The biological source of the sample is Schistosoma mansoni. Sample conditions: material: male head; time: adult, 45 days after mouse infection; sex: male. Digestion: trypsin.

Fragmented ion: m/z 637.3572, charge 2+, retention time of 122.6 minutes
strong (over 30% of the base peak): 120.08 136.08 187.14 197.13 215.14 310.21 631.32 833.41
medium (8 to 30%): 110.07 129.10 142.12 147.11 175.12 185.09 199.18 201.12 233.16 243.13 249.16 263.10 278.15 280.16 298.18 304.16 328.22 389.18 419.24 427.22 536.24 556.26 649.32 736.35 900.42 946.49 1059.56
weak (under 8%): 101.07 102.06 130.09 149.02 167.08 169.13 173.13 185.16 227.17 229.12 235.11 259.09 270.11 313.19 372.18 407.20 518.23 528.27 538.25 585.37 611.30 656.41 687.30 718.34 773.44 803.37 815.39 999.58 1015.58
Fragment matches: 102.06 = immonium E | 129.10 = y1-H2O | 130.09 = y1-NH3 | 147.11 = y1 | 167.08 = PS-H2O internal | 173.13 = SI-CO internal | 185.09 = PS internal | 187.14 = a2 | 197.13 = b2-H2O | 199.18 = IL-CO internal | 201.12 = SI internal | 215.14 = b2 | 227.17 = IL internal | 243.13 = IE internal | 259.09 = EE internal | 278.15 = y2 | 280.16 = LPS-H2O internal | 298.18 = LPS internal | 310.21 = b3-H2O | 328.22 = b3 | 372.18 = IEE internal | 389.18 = y3-H2O | 407.20 = y3 | 427.22 = PSIE internal | 518.23 = y4-H2O | 536.24 = y4 | 556.26 = PSIEE internal | 649.32 = y5 | 687.30 = PSIEEM internal | 718.34 = y6-H2O | 736.35 = y6 | 815.39 = y7-H2O | 833.41 = y7 | 946.49 = y8 | 1059.56 = y9
Candidates, best first: {"ITILPSIEEMK": 0.99}
Elemental formula: C57H100N12O18S; Calculated mass: 1272.6999 Da; Intensity explained: 66%; Backbone bonds with an ion: 9 of 10; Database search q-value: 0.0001; Precursor neutral mass: 1272.700 Da; Stretches of unproven order: I1-T2
Apparently also in the isolation window: FDIPGDPDFPR/2 at m/z 638.30, with 175.12 = y1 | 263.10 = b2 | 419.24 = y3 | 631.32 = y5 | 803.37 = y7 | 900.42 = y8